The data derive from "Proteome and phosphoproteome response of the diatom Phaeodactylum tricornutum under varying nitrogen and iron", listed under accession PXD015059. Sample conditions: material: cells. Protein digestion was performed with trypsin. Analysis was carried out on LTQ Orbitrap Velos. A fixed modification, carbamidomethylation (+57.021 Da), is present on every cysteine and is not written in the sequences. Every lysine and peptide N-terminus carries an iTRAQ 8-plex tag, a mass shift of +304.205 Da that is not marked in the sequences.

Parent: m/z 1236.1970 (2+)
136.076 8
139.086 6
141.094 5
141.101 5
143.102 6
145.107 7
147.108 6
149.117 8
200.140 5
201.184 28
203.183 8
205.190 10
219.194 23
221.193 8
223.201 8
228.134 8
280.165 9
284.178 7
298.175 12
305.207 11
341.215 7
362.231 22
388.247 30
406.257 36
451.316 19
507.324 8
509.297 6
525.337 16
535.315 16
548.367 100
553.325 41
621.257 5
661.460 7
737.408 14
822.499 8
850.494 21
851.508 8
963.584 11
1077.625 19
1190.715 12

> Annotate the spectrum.
136.076 imm. Y, 200.140 int(LN-CO), 228.134 int(LN), 280.165 int(PSL-H2O), 298.175 int(PSL), 341.215 int(LLN), 406.257 b1, 451.316 y1, 525.337 a2, 535.315 b2-H2O, 548.367 y2, 553.325 b2, 661.460 y3, 737.408 b4, 822.499 a5, 850.494 b5, 963.584 b6, 1077.625 b7, 1190.715 b8

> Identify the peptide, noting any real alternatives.
TFPSLLNLYDDNLLPK (secure)

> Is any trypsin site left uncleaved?
Zero.